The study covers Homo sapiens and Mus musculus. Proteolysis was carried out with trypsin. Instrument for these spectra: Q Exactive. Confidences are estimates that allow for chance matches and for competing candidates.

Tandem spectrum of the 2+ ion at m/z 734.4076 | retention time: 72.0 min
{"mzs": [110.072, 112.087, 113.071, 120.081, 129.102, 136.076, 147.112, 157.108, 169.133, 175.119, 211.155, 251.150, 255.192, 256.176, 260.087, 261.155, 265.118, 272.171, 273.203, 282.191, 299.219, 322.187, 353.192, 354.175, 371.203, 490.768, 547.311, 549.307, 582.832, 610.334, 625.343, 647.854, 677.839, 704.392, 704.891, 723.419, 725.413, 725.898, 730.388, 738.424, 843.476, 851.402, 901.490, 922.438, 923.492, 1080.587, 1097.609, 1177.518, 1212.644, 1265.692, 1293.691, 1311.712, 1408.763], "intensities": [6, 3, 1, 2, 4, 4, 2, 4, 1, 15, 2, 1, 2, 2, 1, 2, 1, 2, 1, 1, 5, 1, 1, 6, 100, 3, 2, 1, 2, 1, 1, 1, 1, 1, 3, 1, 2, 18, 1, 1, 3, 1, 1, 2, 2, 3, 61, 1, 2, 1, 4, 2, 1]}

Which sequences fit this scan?
RVDPVYIHLAER
Conf.: 0.99

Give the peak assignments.
110.072 imm(H), 112.087 imm(R-NH3), 136.076 imm(Y), 157.108 y1-H2O, 175.119 y1, 251.150 IH internal, 256.176 b2, 322.187 HLA internal, 353.192 b3-H2O, 354.175 b3-NH3, 371.203 b3, 490.768 b8 2+, 547.311 b9 2+, 549.307 y9 2+, 582.832 b10 2+, 610.334 PVYIH internal, 625.343 y5, 723.419 PVYIHL internal, 725.898 p-NH3 2+, 730.388 b6, 738.424 y6, 843.476 b7, 901.490 y7, 1080.587 y9-NH3, 1097.609 y9, 1212.644 y10, 1265.692 a11, 1293.691 b11, 1311.712 y11

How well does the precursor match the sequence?
Against the calculated m/z of 734.4070, the error is +0.9 ppm.

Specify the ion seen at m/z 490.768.
That's b8 2+ at m/z 490.768, in other words the first 8 residues (RVDPVYIH), charge 2+.

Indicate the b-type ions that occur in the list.
b2, b3, b6, b7, b8, b9, b10 and b11.